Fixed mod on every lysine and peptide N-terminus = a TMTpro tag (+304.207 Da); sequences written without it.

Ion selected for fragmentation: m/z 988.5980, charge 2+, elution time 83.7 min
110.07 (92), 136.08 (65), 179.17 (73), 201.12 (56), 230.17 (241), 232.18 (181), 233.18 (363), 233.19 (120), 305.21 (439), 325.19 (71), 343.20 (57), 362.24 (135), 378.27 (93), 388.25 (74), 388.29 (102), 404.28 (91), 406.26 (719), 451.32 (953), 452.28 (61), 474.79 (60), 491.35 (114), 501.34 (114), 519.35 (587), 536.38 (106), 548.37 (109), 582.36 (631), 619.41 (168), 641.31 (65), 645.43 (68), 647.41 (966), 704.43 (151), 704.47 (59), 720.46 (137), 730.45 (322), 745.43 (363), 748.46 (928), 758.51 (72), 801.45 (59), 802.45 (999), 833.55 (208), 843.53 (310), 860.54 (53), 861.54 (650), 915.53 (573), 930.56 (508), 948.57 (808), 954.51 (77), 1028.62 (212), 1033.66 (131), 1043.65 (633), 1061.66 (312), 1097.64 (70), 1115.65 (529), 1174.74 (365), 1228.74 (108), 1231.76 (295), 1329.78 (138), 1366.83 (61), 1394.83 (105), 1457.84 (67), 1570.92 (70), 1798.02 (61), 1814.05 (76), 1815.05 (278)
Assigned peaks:
| m/z | ion |
|---|---|
| 136.08 | imm. Y |
| 201.12 | internal IS |
| 305.21 | tag ion |
| 325.19 | internal LQT-H2O |
| 343.20 | internal LQT |
| 378.27 | a1 |
| 406.26 | b1 |
| 451.32 | y1 |
| 491.35 | a2 |
| 501.34 | b2-H2O |
| 519.35 | b2 |
| 582.36 | y2 |
| 619.41 | a3 |
| 647.41 | b3 |
| 720.46 | a4 |
| 730.45 | b4-H2O |
| 745.43 | y3 |
| 748.46 | b4 |
| 802.45 | y4 |
| 833.55 | a5 |
| 843.53 | b5-H2O |
| 861.54 | b5 |
| 915.53 | y5 |
| 930.56 | b6-H2O |
| 948.57 | b6 |
| 1028.62 | y6 |
| 1033.66 | a7 |
| 1043.65 | b7-H2O |
| 1061.66 | b7 |
| 1097.64 | y7-H2O |
| 1115.65 | y7 |
| 1174.74 | b8 |
| 1228.74 | y8 |
| 1231.76 | b9 |
| 1329.78 | y9 |
| 1366.83 | a10 |
| 1394.83 | b10 |
| 1457.84 | y10 |
| 1570.92 | y11 |
Ranked matches:
1) TLQTISLLGYMK	99%
Elemental formula: C78[13C]14H156N16[15N]4O24S
Error: +7.1 ppm
Matched intensity: 83%
Bond coverage: 11 of 11
Residues the ladder does not order: none

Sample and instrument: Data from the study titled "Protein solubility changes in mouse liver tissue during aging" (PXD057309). Biological source: Mus musculus. The study examines how protein solubility changes in mouse liver with age, profiling soluble and insoluble (insolubilome) protein fractions. Liver tissue fractions from mice of different ages were TMT 18-plex labelled, pooled and fractionated, so each run holds all conditions. Conditions of this sample: run type: fraction series; material: liver; fraction: 22. Proteins were cut into peptides with trypsin. Run on Orbitrap Exploris 480, fragmented with HCD.